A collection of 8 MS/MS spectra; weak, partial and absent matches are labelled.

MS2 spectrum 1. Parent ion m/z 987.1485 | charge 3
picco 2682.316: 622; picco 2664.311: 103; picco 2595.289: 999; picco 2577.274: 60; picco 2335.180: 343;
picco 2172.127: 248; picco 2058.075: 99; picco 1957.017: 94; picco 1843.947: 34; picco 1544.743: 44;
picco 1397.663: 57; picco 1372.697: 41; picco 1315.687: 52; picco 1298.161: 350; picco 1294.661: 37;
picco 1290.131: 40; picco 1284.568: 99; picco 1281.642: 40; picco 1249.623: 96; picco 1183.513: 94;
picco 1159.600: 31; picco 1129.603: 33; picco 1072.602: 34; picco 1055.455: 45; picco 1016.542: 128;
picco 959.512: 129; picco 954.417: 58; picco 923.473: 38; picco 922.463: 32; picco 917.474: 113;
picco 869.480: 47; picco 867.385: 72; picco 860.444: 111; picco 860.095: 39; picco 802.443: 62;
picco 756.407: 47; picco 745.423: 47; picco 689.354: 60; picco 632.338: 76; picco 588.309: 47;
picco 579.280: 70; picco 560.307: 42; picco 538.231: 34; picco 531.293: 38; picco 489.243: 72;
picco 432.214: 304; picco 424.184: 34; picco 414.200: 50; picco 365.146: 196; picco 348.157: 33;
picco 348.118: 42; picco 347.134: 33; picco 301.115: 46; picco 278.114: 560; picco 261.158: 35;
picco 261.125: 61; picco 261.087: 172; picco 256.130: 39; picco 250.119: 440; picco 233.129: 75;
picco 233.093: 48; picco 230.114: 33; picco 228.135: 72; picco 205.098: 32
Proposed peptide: NYSPYYNTID(cam)DLKDQIVDLTVGNNK 30% or NYSPYYNTIDD(cam)LKDQIVDLTVGNNK 30% or NYSPYYNTIDDLKD(cam)QIVDLTVGNNK 10% or NYSPYYNTIDDLK(cam)DQIVDLTVGNNK 5% or something unlisted 25%
These differ only in where the modification sits.
Interpreted peaks (best match):
| m/z | ion |
|---|---|
| 233.129 | internal PY-CO |
| 250.119 | a(2)+ |
| 261.087 | b(2)-NH3+ |
| 261.125 | internal PY |
| 261.158 | y(2)+ |
| 278.114 | b(2)+ |
| 347.134 | b(3)-H2O+ |
| 348.118 | b(3)-NH3+ |
| 348.157 | internal YSP |
| 365.146 | b(3)+ |
| 424.184 | internal PYY |
| 432.214 | y(4)+ |
| 531.293 | y(5)+ |
| 538.231 | internal PYYN |
| 632.338 | y(6)+ |
| 745.423 | y(7)+ |
| 860.444 | y(8)+ |
| 922.463 | y(16)++ |
| 959.512 | y(9)+ |
| 1072.602 | y(10)+ |
| 1159.600 | y(20)-NH3++ |
| 1249.623 | y(21)++ |
| 1298.161 | y(22)++ |
| 1315.687 | y(12)+ |
| 1843.947 | y(16)+ |
| 1957.017 | y(17)+ |
| 2058.075 | y(18)+ |
| 2172.127 | y(19)+ |
| 2335.180 | y(20)+ |
| 2577.274 | y(22)-H2O+ |
| 2595.289 | y(22)+ |
| 2664.311 | y(23)-H2O+ |
| 2682.316 | y(23)+ |

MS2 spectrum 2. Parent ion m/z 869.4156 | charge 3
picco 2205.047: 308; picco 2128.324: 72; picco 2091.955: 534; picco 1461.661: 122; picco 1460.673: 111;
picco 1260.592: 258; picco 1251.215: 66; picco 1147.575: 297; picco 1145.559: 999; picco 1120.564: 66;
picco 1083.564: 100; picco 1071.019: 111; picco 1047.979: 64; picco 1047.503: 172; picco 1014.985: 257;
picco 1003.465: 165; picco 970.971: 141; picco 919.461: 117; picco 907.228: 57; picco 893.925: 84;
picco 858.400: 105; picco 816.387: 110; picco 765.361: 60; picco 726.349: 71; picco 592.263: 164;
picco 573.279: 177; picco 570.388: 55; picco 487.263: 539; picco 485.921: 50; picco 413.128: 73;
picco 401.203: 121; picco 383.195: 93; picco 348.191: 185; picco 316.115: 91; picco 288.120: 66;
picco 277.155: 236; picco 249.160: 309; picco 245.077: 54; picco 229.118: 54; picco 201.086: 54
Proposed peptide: IDTAISSMAWGTSHPGTESM(ox)VAALR via the M+1 peak 90%
Interpreted peaks:
| m/z | ion |
|---|---|
| 229.118 | b(2)+ |
| 288.120 | internal DTA |
| 383.195 | b(4)-H2O+ |
| 401.203 | b(4)+ |
| 765.361 | y(15)++ |
| 858.400 | y(16)++ |
| 893.925 | y(17)++ |
| 1147.575 | y(11)+ |
| 2091.955 | y(20)+ |
| 2205.047 | y(21)+ |

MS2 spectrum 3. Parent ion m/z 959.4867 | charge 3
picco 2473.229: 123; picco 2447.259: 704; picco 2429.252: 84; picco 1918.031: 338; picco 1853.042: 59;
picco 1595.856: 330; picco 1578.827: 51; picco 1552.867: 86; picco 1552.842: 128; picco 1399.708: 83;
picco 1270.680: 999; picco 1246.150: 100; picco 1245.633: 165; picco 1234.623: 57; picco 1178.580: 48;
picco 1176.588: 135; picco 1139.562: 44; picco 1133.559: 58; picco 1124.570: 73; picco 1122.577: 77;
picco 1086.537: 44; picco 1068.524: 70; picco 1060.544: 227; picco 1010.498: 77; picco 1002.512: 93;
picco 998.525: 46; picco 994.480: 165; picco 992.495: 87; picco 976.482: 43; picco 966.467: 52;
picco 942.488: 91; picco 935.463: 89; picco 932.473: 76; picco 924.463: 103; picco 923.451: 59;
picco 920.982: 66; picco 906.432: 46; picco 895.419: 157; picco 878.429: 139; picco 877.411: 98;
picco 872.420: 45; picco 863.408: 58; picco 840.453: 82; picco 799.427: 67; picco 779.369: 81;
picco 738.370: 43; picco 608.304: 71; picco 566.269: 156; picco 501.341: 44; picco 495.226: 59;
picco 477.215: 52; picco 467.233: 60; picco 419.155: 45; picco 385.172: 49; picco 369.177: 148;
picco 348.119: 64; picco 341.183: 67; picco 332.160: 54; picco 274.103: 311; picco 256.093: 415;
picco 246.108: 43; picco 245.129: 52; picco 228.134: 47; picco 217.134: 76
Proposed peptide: DASIPFSYLGTEPGK(carb)PIGYSHDLQLK 35% or something unlisted 65%
Interpreted peaks:
| m/z | ion |
|---|---|
| 217.134 | internal PF-CO |
| 245.129 | internal PF |
| 246.108 | a(3)+ |
| 256.093 | b(3)-H2O+ |
| 274.103 | b(3)+ |
| 332.160 | internal PFS |
| 369.177 | b(4)-H2O+ |
| 385.172 | internal GTEP |
| 495.226 | internal PFSY |
| 501.341 | y(4)+ |
| 608.304 | internal PFSYL |
| 840.453 | y(7)+ |
| 863.408 | b(8)-H2O+ |
| 976.482 | b(9)-H2O+ |
| 994.480 | b(9)+ |
| 998.525 | y(18)++ |
| 1010.498 | b(19)-NH3++ |
| 1060.544 | y(9)+ |
| 1245.633 | y(22)++ |
| 1270.680 | y(11)+ |
| 1578.827 | y(14)-NH3+ |
| 1595.856 | y(14)+ |
| 2473.229 | y(22)-NH3+ |

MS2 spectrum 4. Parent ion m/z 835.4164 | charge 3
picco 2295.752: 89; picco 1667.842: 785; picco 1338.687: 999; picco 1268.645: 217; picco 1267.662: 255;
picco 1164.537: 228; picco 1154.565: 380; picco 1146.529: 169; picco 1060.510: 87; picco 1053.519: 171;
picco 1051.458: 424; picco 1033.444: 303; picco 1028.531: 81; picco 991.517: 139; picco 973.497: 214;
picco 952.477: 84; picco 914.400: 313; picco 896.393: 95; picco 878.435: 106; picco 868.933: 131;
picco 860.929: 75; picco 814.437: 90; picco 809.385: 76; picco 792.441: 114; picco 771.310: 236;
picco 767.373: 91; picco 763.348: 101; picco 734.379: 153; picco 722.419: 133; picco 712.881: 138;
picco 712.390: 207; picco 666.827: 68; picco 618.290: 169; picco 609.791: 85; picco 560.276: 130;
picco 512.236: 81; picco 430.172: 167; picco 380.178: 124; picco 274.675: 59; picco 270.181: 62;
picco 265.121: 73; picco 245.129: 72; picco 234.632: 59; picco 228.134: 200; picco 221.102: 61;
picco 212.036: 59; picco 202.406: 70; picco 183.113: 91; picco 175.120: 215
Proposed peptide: EYHGEGIQHIALTTDDIYATVR via the M+2 peak 90%
Interpreted peaks:
| m/z | ion |
|---|---|
| 175.120 | y(1)+ |
| 265.121 | a(2)+ |
| 430.172 | b(3)+ |
| 618.290 | b(11)++ |
| 722.419 | y(6)+ |
| 767.373 | b(14)-NH3++ |
| 896.393 | b(8)-H2O+ |
| 914.400 | b(8)+ |
| 952.477 | y(8)+ |
| 1028.531 | y(19)-NH3++ |
| 1033.444 | b(9)-H2O+ |
| 1051.458 | b(9)+ |
| 1053.519 | y(9)+ |
| 1146.529 | b(10)-H2O+ |
| 1154.565 | y(10)+ |
| 1164.537 | b(10)+ |
| 1267.662 | y(11)+ |
| 1338.687 | y(12)+ |

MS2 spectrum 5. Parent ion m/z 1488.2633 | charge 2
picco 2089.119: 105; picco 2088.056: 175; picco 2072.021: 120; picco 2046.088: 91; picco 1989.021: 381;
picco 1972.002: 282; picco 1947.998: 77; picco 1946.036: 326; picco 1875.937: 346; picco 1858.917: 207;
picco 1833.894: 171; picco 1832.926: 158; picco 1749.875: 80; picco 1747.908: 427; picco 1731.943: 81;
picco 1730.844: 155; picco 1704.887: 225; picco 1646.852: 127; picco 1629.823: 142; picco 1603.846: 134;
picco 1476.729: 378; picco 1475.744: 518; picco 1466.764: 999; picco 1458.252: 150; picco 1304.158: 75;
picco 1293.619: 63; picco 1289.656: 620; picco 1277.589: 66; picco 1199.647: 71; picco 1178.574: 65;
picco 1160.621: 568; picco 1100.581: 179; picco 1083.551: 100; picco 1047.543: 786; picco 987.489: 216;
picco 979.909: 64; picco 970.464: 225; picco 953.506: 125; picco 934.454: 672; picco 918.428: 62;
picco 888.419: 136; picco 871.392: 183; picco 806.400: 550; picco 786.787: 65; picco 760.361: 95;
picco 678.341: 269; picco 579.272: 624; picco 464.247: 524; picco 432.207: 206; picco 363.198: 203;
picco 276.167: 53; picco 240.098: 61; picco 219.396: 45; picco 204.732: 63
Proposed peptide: FLEQQNQVLQTK(carb)WELLQQVDTSTR 90%
Interpreted peaks:
| m/z | ion |
|---|---|
| 276.167 | y(2)+ |
| 363.198 | y(3)+ |
| 464.247 | y(4)+ |
| 579.272 | y(5)+ |
| 678.341 | y(6)+ |
| 760.361 | b(6)+ |
| 806.400 | y(7)+ |
| 871.392 | b(7)-NH3+ |
| 888.419 | b(7)+ |
| 934.454 | y(8)+ |
| 970.464 | b(8)-NH3+ |
| 987.489 | b(8)+ |
| 1047.543 | y(9)+ |
| 1083.551 | b(9)-NH3+ |
| 1100.581 | b(9)+ |
| 1160.621 | y(10)+ |
| 1289.656 | y(11)+ |
| 1475.744 | y(12)+ |
| 1629.823 | y(13)-NH3+ |
| 1646.852 | y(13)+ |
| 1747.908 | y(14)+ |
| 1858.917 | y(15)-NH3+ |
| 1875.937 | y(15)+ |
| 1972.002 | y(16)-NH3+ |
| 1989.021 | y(16)+ |

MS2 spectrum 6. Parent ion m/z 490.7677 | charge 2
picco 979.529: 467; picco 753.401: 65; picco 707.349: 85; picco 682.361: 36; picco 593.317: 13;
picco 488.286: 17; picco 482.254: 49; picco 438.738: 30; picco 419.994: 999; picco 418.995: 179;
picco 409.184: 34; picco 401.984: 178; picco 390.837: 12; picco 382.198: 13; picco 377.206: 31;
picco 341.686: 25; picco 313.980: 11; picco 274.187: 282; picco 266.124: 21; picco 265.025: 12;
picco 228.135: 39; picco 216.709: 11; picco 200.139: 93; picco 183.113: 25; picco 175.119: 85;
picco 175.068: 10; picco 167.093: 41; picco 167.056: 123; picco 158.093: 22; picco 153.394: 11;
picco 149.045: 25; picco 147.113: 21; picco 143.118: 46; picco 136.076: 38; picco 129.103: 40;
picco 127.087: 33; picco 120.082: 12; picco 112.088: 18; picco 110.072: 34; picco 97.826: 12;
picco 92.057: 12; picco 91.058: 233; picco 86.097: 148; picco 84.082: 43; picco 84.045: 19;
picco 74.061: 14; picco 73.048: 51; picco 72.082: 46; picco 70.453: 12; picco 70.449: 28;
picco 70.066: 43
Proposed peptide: NLAH(cam)VDVR 70% or something unlisted 30%
Interpreted peaks:
| m/z | ion |
|---|---|
| 72.082 | imm. V |
| 86.097 | imm. L/I |
| 110.072 | imm. H |
| 112.088 | imm. R-NH3 |
| 158.093 | y(1)-NH3+ |
| 175.119 | y(1)+ |
| 200.139 | a(2)+ |
| 228.135 | b(2)+ |
| 274.187 | y(2)+ |
| 341.686 | y(5)++ |
| 377.206 | y(6)++ |
| 409.184 | internal H(cam)VD |
| 482.254 | prec-NH3++ |
| 488.286 | y(4)+ |
| 682.361 | y(5)+ |
| 707.349 | b(6)+ |
| 753.401 | y(6)+ |

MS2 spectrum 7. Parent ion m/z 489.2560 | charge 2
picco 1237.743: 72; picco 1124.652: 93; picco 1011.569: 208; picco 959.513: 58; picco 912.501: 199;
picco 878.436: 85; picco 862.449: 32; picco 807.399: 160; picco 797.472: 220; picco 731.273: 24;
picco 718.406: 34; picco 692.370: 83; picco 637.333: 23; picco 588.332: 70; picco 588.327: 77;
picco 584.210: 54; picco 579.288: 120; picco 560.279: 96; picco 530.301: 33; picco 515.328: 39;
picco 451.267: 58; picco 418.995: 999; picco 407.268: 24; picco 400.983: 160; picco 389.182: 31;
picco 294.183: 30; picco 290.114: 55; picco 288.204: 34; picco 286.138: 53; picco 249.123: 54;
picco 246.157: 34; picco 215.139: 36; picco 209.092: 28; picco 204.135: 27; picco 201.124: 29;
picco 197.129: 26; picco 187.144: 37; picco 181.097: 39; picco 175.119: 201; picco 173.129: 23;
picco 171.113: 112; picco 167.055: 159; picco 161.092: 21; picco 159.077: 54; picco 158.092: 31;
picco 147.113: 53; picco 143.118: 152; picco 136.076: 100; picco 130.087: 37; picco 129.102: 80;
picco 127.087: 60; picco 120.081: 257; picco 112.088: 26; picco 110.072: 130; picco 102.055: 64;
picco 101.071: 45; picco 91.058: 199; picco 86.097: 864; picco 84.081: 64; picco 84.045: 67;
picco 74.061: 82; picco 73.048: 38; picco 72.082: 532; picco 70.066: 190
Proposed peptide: VADLFE(cam)AR 75% or something unlisted 25%
Interpreted peaks:
| m/z | ion |
|---|---|
| 72.082 | imm. V |
| 86.097 | imm. L/I |
| 112.088 | imm. R-NH3 |
| 120.081 | imm. F |
| 143.118 | a(2)+ |
| 158.092 | y(1)-NH3+ |
| 171.113 | b(2)+ |
| 175.119 | y(1)+ |
| 246.157 | y(2)+ |
| 286.138 | b(3)+ |
| 579.288 | y(4)+ |
| 692.370 | y(5)+ |
| 807.399 | y(6)+ |
| 878.436 | y(7)+ |

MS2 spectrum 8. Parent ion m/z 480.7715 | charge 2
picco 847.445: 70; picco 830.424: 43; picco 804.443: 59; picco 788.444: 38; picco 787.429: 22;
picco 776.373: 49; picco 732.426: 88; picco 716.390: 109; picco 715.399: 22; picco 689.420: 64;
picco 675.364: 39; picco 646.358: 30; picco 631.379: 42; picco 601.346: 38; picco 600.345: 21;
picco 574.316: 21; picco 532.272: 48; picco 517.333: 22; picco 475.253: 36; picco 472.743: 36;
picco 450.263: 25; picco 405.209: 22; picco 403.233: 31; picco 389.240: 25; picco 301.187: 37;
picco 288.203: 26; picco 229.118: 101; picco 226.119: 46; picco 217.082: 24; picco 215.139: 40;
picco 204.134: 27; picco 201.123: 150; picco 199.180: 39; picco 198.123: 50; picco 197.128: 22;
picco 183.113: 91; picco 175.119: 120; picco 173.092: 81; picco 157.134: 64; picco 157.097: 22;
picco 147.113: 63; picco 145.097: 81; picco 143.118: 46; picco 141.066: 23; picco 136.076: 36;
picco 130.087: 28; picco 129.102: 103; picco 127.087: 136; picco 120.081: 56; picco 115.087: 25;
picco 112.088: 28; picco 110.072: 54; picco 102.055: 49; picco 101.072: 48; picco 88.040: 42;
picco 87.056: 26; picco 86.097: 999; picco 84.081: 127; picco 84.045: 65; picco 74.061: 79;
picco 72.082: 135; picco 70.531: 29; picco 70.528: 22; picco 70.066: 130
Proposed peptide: LDTAK(carb)LEK 70% or something unlisted 30%
Interpreted peaks:
| m/z | ion |
|---|---|
| 74.061 | imm. T |
| 84.045 | imm. E-H2O |
| 84.081 | imm. K-NH3 |
| 86.097 | imm. L/I |
| 88.040 | imm. D |
| 102.055 | imm. E |
| 129.102 | y(1)-H2O+ |
| 130.087 | y(1)-NH3+ |
| 147.113 | y(1)+ |
| 201.123 | a(2)+ |
| 229.118 | b(2)+ |
| 389.240 | y(3)+ |
| 631.379 | y(5)+ |
| 715.399 | y(6)-NH3+ |
| 732.426 | y(6)+ |
| 830.424 | y(7)-NH3+ |

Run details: The biological material was derived from Pseudomonas aeruginosa BWHPSA046. The enzyme used for digestion was trypsin. The peptides were measured on Q Exactive Plus. Charge deconvolution was applied to those fragments whose charge was readable.